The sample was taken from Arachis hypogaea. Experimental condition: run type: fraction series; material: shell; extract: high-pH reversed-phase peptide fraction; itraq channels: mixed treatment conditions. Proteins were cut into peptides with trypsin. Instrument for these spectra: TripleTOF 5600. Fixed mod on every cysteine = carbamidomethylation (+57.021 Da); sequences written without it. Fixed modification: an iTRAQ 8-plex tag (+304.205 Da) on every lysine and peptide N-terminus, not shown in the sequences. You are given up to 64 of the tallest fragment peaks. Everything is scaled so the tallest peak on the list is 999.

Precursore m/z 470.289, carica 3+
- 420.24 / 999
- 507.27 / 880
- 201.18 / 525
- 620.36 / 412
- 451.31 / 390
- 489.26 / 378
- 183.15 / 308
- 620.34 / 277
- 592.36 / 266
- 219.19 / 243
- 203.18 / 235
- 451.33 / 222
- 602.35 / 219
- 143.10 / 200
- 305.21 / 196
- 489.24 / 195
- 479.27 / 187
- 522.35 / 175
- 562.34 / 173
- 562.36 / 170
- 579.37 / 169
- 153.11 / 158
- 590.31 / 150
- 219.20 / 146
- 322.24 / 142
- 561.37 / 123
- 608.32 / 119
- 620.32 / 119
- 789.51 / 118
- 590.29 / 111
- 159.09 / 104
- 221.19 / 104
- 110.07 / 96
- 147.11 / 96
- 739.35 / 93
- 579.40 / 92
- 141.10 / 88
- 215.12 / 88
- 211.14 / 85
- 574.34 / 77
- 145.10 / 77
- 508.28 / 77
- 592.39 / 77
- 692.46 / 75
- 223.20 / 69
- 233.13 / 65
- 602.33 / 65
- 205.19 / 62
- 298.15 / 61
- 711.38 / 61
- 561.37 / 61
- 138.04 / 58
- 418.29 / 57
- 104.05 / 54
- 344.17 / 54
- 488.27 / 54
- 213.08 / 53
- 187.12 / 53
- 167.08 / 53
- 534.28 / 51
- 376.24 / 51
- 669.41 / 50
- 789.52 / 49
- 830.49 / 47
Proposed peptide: DSLPIQK
ID confidence: toss-up
Could also be: DSIPIQK (toss-up)
The I/L forms fit the peaks equally well.
Precursor neutral mass: 1407.845 Da
Labelled peaks (top candidate): b1 at 420.24, b2 at 507.27, b3 at 620.36, b2-H2O at 489.26, a3 at 592.36, y1 at 451.33, b3-H2O at 602.35, cleaved tag at 305.21, a2 at 479.27, y2-NH3 at 562.36, y2 at 579.37, y2-H2O at 561.37, y4 at 789.51, y3 at 692.46, b5 at 830.49